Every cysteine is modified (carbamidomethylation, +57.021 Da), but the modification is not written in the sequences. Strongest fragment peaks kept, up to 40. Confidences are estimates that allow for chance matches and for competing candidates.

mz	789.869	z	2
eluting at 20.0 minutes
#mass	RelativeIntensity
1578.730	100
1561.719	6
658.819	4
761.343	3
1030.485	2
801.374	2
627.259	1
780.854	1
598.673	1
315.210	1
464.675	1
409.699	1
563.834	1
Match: FDASKPDWADRDR
Chance of being right: 90%
PTMs: none
Chemical formula: C68H99N21O23
Calculated monoisotopic mass: 1577.7223 Da
Share of listed intensity explained: 90%
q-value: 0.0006
Protein: Transketolase (CCNA_03735, A0A0H3CFS6)
Position in protein: 48-60
Protein's organism: Caulobacter vibrioides
Precursor neutral mass: 1577.723 Da
Fragment assignments: 409.699 [y6++], 658.819 [y11++], 761.343 [b7], 780.854 [parent-H2O++], 801.374 [y6-NH3], 1030.485 [y8], 1578.730 [parent]

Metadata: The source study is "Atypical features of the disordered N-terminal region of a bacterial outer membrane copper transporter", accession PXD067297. Organism of origin: Caulobacter vibrioides NA1000. Experimental condition: strain: NA1000; medium: PYE. Digestion: trypsin. The peptides were measured on timsTOF Pro.